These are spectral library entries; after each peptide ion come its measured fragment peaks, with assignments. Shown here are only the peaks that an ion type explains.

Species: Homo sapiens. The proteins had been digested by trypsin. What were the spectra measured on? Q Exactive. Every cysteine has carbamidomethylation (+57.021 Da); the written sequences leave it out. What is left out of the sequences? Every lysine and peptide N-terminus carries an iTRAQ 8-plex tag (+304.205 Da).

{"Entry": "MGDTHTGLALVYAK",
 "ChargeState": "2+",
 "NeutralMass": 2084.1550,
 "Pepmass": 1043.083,
 "mz": [846.4092, 709.3481, 685.4165, 651.3411, 608.2994, 594.8016, 559.2816, 522.3534, 502.7400, 451.3154, 436.2511, 305.2094, 110.0716],
 "i": [25, 24, 39, 33, 100, 72, 40, 33, 30, 74, 44, 48, 51],
 "label": ["b5", "b4", "y3", "b10 2+", "b3", "b9 2+", "b8 2+", "y2", "b7 2+", "y1", "b1", "whole tag", "H immonium"]}
Probability: 0.99

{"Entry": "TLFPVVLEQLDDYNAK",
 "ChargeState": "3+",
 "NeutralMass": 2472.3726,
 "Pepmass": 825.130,
 "mz": [1074.6829, 1029.5111, 961.5995, 914.4885, 862.5313, 834.5380, 799.4596, 666.4096, 638.4150, 636.3962, 522.3526, 519.3420, 501.3308, 451.3154, 406.2567, 371.1925, 305.2090, 296.1969, 258.1086, 243.1337, 240.0979, 215.1392, 213.1601, 197.1286, 185.1651, 169.1335, 136.0757, 101.0713],
 "i": [8, 14, 45, 7, 59, 7, 11, 100, 18, 19, 21, 36, 11, 36, 17, 7, 9, 12, 7, 17, 16, 8, 7, 18, 8, 12, 13, 10],
 "label": ["b7", "y6", "b6", "y5", "b5", "a5", "y4", "b3", "a3", "y3", "y2", "b2", "b2-H2O", "y1", "b1", "internal LEQ", "whole tag", "internal PVV", "internal EQ", "internal LE", "internal EQ-H2O", "internal LE-CO", "internal VL", "internal PV", "internal VL-CO", "internal PV-CO", "Y immonium", "Q immonium"]}
Probability: 0.99

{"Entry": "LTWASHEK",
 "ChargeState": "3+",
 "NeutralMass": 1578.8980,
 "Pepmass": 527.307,
 "mz": [863.4943, 845.4836, 776.4629, 705.4250, 580.3596, 562.3490, 519.3444, 501.3333, 451.3158, 418.2950, 390.3010, 359.2122, 305.2106, 225.0982, 159.0916, 110.0716],
 "i": [8, 7, 9, 11, 22, 10, 17, 16, 47, 42, 7, 13, 18, 13, 37, 100],
 "label": ["b5", "b5-H2O", "b4", "b3", "y2", "y2-H2O", "b2", "b2-H2O", "y1", "b1", "a1", "y3 2+", "whole tag", "internal SH", "W immonium", "H immonium"]}
Probability: 0.99